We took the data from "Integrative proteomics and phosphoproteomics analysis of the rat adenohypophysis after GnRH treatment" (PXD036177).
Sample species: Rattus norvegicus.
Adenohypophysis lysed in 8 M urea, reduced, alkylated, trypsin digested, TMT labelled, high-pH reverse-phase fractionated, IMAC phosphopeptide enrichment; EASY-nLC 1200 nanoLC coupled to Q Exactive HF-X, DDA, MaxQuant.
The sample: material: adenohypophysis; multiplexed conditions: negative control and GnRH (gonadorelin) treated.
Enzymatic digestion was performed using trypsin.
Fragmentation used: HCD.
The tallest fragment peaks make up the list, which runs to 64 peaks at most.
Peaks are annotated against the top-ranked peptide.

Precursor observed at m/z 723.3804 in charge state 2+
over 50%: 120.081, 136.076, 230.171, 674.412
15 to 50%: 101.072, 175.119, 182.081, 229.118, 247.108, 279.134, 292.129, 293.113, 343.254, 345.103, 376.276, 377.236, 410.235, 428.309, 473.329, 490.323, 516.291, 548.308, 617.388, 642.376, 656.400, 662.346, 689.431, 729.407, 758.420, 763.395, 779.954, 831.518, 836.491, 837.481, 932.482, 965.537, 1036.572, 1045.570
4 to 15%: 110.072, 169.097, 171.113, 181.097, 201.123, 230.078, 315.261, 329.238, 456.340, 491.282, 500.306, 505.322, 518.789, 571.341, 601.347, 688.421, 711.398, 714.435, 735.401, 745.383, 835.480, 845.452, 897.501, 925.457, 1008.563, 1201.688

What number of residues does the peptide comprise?
The peptide has 10 residues.

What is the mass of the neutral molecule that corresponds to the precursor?
From (m/z − 1.00728) × 2 we get 1444.746 Da.

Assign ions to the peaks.
immonium Y 136.076; immonium F 120.081; tag ion 230.171; b4 674.412; b2 490.323; b5 837.481; y2-H2O 293.113; immonium Q 101.072; b4-H2O 656.400; b7 1036.572; b6 965.537; b1 377.236; y1 182.081

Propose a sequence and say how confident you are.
{"(+229.16)-FLPSYQAVEY": "very strong"}

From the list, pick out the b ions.
b1, b2, b4, b5, b6 and b7.

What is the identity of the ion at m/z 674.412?
The ion b4 accounts for m/z 674.412: the first 4 residues (FLPS), charge 1+.